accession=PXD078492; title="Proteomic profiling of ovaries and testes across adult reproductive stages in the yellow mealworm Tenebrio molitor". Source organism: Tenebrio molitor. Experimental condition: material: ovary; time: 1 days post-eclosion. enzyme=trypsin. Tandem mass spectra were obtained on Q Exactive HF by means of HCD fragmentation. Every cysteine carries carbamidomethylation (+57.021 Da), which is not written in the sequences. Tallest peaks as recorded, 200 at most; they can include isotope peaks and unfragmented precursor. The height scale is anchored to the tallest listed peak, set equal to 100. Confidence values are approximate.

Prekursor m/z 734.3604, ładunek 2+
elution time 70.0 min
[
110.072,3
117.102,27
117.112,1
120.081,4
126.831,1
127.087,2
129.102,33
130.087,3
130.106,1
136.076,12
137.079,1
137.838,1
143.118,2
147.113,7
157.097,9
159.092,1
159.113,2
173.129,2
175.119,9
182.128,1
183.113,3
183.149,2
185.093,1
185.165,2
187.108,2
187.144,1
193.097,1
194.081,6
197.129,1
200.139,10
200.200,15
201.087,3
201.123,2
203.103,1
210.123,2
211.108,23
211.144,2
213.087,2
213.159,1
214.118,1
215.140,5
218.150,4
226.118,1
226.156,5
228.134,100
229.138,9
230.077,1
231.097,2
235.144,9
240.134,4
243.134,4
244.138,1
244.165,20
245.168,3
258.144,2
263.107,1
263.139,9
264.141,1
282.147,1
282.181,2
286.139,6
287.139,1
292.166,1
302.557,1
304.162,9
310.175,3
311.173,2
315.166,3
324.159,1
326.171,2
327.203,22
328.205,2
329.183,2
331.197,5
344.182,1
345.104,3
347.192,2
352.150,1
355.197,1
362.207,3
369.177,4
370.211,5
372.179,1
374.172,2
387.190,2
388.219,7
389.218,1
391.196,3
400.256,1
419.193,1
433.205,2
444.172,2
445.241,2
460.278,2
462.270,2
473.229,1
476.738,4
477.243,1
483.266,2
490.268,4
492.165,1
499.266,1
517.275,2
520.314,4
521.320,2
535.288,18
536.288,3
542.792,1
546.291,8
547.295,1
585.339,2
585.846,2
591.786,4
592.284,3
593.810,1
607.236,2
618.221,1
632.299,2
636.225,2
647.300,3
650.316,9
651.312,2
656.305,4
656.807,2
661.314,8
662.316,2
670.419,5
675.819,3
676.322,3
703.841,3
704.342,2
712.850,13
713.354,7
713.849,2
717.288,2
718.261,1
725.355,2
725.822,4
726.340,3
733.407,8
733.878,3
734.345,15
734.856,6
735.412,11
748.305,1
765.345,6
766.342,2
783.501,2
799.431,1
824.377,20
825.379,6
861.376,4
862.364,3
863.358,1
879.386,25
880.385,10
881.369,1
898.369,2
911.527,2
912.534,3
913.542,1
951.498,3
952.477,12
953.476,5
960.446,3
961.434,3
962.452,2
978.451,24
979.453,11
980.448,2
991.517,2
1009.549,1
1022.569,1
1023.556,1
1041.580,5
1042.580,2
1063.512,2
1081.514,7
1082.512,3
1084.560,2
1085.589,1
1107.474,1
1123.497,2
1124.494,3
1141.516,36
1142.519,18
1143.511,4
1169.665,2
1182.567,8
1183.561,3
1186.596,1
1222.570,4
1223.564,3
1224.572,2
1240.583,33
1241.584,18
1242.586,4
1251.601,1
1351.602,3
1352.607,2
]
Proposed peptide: VQVYVNDDFGSPK
Reliability: confident, 99%
Modifications: none | Precursor mass error: +1.4 ppm | Bond coverage: 11 of 12 | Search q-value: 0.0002 | Measured neutral mass: 1466.706 Da | Order not shown by the fragments: V1-Q2
Annotation: 228.134 b2; 1141.516 y10; 1240.583 y11; 129.102 y1-H2O; 879.386 y8; 978.451 y9; 211.108 b2-NH3; 327.203 b3; 244.165 y2; 1142.519 y10 isotope; 1241.584 y11 isotope; 535.288 y5; 136.076 imm Y; 979.453 y9 isotope; 880.385 y8 isotope; 200.139 a2; 157.097 int. SP-CO; 263.139 int. VY; 229.138 b2 isotope; 235.144 int. VY-CO; 650.316 y6; 147.113 y1; 388.219 y4; 765.345 y7; 331.197 y3; 370.211 y4-H2O; 226.156 y2-H2O; 1242.586 y11 2nd isotope; 120.081 imm F; 1222.570 y11-H2O; 490.268 b4; 861.376 y8-H2O; 862.364 y8-NH3; 675.819 y12-H2O 2+; 130.087 y1-NH3; 310.175 b3-NH3; 1124.494 y10-NH3; 391.196 int. QVY; 1223.564 y11-H2O isotope; 362.207 int. VYV; 245.168 y2 isotope; 345.104 int. NDD; 536.288 y5 isotope; 960.446 y9-H2O; 961.434 y9-NH3; 676.322 y12-H2O 2+ isotope; 462.270 a4; 1123.497 y10-H2O; 328.205 b3 isotope; 374.172 y7-H2O 2+; 444.172 int. VNDD; 517.275 y5-H2O; 210.123 b2-H2O; 632.299 y6-H2O; 725.355 precursor-H2O 2+; 1224.572 y11-H2O 2nd isotope; 137.079 imm Y isotope; 185.093 int. SP; 130.106 y1-H2O isotope; 230.077 int. ND; 214.118 int. VN; 264.141 int. VY isotope